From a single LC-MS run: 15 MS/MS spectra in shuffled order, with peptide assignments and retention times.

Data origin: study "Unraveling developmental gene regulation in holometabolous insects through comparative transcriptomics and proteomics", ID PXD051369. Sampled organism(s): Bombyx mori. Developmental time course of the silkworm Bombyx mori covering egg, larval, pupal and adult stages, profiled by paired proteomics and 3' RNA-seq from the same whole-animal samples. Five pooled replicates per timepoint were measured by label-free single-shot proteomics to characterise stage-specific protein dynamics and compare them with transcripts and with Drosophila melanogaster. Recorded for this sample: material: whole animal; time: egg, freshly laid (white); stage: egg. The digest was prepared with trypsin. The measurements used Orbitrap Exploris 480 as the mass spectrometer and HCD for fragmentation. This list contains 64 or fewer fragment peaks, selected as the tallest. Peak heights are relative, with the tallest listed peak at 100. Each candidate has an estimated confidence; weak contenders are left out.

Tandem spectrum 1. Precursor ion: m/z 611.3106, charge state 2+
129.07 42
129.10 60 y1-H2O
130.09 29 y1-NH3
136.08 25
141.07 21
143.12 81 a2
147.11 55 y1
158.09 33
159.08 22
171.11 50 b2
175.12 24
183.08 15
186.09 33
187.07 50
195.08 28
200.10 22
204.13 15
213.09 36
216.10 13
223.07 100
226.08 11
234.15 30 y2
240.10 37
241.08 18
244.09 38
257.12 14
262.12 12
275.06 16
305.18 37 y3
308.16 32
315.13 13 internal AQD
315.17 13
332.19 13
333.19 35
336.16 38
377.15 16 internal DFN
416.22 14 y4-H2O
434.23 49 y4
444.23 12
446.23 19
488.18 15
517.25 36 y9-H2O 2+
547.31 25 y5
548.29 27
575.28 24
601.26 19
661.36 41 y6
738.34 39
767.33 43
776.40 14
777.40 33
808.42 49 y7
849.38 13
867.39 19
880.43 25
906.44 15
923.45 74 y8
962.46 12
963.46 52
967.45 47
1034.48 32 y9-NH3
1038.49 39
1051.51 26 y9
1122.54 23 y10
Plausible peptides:
- VAQDFNIEASK (0.99)
Another precursor seems to contribute: NAASLSNFEDR (2+), giving y1 175.12, b2 186.09, b3 257.12, y6 767.33, y8 967.45, y9 1038.49
Retention time: 55.5 min

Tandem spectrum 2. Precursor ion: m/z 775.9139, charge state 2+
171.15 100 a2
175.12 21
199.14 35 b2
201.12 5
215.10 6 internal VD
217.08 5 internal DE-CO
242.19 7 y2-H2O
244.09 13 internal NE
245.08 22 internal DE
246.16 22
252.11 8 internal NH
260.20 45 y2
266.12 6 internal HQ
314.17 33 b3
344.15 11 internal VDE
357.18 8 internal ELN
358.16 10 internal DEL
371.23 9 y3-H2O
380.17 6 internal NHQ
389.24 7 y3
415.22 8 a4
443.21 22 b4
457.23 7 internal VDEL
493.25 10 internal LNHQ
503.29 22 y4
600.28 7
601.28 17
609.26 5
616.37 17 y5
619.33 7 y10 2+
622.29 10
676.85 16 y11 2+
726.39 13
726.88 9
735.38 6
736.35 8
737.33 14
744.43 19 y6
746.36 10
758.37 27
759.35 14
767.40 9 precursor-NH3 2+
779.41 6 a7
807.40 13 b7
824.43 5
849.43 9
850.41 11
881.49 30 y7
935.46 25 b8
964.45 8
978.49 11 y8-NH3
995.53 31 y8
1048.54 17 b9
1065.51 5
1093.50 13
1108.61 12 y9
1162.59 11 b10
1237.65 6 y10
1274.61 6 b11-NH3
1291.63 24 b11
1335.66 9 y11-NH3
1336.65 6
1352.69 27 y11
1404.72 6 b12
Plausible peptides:
- VVDELNHQINELK (0.99)
Retention time: 63.2 min

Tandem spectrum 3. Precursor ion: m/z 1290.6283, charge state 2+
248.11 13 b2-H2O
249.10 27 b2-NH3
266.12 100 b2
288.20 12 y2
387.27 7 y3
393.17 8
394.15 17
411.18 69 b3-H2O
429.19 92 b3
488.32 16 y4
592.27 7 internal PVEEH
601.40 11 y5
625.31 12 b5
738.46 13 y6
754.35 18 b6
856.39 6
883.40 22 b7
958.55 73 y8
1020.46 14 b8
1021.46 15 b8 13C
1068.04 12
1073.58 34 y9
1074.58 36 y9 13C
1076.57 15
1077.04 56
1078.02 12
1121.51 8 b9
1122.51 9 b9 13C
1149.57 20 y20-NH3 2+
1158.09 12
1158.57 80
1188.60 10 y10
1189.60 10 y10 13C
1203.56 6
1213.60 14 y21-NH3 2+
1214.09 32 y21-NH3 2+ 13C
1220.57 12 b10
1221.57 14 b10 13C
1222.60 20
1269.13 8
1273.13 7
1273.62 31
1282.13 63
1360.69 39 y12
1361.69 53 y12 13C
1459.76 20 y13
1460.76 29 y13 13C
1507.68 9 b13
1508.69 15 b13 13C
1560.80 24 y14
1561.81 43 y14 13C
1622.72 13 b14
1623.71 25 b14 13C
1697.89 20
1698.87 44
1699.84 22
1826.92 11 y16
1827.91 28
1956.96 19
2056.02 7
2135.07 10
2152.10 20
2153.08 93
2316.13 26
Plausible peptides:
- HQYPVEEHTVATDDGYHLTVLR (0.99)
Retention time: 68.8 min

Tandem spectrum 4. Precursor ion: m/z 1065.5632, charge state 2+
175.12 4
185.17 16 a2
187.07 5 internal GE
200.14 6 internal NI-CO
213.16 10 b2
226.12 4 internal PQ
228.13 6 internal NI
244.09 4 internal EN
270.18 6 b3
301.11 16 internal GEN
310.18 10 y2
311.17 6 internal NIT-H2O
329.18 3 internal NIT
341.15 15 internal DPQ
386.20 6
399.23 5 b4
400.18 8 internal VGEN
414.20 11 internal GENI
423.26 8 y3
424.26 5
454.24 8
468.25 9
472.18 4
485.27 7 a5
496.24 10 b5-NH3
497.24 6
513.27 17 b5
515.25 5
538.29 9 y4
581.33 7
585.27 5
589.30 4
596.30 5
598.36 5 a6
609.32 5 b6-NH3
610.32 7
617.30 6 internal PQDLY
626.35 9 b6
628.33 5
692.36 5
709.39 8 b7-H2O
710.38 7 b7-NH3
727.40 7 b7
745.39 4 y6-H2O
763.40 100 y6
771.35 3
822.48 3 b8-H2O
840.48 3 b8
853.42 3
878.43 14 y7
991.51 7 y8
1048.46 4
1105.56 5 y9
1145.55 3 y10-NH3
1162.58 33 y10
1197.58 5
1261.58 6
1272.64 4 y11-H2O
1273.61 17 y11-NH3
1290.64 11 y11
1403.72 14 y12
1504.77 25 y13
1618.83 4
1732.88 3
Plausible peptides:
- IVGENITLQGNLDPQDLYK (0.99)
Retention time: 98.1 min

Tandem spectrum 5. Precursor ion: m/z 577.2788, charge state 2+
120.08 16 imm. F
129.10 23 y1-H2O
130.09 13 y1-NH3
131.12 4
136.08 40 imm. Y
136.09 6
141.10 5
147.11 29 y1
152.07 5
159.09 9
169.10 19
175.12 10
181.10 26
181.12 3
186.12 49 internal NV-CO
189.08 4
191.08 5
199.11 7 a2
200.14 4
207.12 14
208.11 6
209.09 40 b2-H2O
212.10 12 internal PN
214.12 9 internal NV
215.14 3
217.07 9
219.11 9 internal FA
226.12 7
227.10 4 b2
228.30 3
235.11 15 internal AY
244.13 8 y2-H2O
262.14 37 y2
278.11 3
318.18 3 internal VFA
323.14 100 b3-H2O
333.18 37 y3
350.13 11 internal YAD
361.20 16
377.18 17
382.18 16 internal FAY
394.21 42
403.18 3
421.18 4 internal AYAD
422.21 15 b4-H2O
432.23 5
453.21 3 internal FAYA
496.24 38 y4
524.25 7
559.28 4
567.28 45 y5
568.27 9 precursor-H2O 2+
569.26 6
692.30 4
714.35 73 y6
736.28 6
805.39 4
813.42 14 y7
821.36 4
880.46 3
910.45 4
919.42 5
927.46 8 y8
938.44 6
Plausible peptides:
- EPNVFAYADK (0.99)
Retention time: 71.3 min

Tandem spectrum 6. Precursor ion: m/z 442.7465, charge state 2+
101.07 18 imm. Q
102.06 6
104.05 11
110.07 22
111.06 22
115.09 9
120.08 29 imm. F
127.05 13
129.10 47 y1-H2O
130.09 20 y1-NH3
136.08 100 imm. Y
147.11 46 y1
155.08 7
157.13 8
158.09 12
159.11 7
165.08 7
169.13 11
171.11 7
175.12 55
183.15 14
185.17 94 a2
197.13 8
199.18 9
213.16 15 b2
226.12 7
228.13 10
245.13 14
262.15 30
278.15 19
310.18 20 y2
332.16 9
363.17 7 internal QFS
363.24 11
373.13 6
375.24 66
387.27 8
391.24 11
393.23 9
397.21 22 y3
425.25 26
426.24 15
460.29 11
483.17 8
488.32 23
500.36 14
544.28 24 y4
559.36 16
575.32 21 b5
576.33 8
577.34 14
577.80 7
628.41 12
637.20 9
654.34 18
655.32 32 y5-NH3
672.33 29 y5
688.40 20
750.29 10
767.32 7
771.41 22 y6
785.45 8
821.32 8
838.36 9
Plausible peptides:
- LVQFSYK (0.99)
Retention time: 62.2 min

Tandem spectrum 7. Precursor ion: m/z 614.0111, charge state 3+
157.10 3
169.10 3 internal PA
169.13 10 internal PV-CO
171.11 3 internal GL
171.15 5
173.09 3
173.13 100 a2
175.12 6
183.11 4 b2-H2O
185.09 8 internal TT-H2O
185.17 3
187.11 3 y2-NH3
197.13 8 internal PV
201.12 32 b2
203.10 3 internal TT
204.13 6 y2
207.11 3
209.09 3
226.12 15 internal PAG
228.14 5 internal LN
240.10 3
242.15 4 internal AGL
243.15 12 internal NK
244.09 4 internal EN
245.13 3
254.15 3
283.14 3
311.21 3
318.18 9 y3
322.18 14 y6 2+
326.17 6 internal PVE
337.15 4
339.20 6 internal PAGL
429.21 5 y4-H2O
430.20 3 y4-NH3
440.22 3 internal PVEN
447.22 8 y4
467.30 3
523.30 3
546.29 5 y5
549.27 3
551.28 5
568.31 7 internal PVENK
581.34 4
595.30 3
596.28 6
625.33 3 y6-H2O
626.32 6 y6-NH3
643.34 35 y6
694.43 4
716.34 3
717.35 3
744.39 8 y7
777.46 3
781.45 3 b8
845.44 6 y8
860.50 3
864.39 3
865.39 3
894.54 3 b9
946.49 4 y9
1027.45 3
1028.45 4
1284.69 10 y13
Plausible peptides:
- TVLNKPAGLTTTPVENKG (0.99)
Retention time: 57.4 min

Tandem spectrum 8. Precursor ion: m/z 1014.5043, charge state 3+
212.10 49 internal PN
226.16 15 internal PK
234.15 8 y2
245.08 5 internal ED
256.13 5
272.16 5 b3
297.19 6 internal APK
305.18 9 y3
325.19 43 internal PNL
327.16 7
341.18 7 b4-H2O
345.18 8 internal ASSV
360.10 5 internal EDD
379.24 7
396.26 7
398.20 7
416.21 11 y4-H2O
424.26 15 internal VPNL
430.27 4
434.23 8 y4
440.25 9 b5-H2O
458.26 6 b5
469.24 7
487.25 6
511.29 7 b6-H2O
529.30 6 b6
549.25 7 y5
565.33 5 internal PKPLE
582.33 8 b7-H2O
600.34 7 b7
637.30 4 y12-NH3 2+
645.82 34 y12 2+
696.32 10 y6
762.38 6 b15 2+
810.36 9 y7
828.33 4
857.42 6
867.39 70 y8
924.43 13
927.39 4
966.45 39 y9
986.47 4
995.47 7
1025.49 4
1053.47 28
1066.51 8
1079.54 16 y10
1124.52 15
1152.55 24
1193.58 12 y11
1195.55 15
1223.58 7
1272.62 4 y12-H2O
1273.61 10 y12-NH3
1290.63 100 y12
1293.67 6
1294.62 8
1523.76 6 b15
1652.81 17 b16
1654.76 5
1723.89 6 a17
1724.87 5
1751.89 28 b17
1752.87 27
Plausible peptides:
- IASSVAAPKPLEEDDEVPNLVGNFDEASK (0.99)
Retention time: 96.7 min

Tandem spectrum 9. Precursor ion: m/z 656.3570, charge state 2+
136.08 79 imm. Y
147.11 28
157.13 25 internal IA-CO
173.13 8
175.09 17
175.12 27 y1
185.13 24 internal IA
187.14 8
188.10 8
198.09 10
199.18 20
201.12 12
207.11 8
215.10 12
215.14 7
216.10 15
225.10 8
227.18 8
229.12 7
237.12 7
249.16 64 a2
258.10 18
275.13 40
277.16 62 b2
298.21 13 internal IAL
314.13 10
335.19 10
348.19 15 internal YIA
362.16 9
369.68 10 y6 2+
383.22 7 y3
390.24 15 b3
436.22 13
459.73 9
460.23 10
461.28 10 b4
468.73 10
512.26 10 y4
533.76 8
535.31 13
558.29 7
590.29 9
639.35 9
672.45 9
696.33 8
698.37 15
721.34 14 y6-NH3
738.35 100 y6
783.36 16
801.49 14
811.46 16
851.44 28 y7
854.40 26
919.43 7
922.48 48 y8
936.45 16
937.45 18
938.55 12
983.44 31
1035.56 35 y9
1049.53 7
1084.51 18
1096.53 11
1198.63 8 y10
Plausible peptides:
- IYIALPEEHAR (0.99)
Retention time: 72.9 min

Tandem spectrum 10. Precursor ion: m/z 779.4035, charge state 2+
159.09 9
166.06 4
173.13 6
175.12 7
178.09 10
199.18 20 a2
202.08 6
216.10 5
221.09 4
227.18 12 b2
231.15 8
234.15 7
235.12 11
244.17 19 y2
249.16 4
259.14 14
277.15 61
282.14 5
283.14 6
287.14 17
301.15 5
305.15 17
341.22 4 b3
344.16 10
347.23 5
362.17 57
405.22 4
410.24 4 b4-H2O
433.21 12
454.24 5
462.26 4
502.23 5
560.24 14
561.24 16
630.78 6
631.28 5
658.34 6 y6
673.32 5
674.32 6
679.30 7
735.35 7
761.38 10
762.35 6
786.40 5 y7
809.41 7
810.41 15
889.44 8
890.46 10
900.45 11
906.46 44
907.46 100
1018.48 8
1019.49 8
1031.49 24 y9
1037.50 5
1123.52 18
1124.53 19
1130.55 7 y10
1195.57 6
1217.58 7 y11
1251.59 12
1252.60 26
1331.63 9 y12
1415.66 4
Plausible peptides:
- LLNSVMNQGEDLPK (0.99)
Retention time: 76.4 min

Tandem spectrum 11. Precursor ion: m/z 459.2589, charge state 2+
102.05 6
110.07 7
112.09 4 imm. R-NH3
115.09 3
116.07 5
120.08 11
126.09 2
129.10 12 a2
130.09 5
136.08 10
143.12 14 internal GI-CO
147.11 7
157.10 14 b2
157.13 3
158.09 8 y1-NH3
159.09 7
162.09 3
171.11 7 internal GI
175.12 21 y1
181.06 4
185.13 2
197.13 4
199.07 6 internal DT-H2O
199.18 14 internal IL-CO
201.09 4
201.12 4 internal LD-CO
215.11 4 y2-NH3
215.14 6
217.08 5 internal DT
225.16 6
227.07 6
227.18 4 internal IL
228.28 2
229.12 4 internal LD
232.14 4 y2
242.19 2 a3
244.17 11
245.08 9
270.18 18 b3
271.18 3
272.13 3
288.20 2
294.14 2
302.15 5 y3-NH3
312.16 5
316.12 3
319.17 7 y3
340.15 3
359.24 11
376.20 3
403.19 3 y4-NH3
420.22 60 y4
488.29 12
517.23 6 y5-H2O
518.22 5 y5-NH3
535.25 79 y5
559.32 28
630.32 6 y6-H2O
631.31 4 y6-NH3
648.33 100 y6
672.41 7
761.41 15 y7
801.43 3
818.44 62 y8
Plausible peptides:
- VGILDTSGR (0.90)
Retention time: 55.9 min

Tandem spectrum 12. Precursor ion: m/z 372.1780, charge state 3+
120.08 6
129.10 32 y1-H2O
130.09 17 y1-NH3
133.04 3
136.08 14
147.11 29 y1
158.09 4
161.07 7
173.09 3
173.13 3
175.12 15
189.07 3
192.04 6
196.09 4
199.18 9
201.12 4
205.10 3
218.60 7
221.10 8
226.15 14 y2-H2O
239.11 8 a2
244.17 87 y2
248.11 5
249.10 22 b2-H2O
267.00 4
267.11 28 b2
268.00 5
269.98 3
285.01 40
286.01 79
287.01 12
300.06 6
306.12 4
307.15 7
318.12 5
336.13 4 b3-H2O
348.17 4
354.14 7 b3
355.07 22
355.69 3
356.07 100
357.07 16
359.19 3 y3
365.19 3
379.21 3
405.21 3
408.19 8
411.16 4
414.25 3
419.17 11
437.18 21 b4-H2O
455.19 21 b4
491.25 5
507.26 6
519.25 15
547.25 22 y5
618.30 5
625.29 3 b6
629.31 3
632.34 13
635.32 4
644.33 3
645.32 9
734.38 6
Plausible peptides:
- HESTLGMDPK (0.99)
Another precursor seems to contribute: IQHVQVTC[+57.0215]K (3+), giving y2 307.15, b3 379.21, y3 408.19, y4 507.26, y5 635.32, y6 734.38
Retention time: 33.9 min

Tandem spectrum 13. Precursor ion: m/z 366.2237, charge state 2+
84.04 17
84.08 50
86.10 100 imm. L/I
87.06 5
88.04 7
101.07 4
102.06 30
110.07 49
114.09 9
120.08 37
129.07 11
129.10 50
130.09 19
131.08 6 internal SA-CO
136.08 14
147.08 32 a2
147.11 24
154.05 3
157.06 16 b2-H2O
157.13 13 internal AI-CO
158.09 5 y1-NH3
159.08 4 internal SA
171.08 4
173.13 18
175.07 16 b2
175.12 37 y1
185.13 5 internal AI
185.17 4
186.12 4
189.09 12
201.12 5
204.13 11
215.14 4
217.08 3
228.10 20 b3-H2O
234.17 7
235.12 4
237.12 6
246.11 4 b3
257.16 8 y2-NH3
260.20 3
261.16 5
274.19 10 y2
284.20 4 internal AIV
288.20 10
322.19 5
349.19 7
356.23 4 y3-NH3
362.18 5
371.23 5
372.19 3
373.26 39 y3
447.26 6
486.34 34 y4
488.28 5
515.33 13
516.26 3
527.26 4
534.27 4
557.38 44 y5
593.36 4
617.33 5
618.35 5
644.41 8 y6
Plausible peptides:
- SSAIVVR (0.99)
Retention time: 37.8 min

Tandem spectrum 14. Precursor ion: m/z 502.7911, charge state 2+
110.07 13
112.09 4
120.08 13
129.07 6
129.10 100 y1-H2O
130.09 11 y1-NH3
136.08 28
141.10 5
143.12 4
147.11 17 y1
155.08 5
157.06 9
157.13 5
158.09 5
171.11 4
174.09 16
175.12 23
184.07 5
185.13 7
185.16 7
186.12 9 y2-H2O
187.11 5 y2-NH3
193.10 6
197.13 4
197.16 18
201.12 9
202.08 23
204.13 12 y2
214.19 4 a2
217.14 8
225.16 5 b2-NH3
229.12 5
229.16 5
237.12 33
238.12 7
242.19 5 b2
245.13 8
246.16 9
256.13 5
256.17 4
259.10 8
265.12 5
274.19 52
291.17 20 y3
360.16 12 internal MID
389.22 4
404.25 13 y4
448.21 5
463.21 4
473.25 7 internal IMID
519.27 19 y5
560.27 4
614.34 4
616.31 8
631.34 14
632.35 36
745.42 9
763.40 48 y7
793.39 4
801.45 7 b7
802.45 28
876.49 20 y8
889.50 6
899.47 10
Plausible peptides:
- KIMIDLSGK (0.90)
Retention time: 62.2 min

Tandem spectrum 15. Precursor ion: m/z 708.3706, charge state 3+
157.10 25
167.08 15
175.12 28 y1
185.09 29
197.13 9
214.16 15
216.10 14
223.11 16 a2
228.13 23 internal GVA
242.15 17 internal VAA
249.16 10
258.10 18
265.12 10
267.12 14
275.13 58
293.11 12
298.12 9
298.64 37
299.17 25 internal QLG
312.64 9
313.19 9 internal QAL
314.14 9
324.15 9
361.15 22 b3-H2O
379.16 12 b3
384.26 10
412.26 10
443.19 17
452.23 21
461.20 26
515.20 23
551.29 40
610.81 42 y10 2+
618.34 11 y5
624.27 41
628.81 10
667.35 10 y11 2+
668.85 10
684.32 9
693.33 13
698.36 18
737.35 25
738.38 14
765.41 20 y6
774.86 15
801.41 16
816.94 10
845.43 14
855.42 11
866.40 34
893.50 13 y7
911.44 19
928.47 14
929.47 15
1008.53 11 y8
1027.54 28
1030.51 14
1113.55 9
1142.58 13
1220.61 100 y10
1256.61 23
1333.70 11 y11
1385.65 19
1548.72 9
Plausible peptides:
- YSQLGVAALPDDKFQALMR (0.99)
Retention time: 98.9 min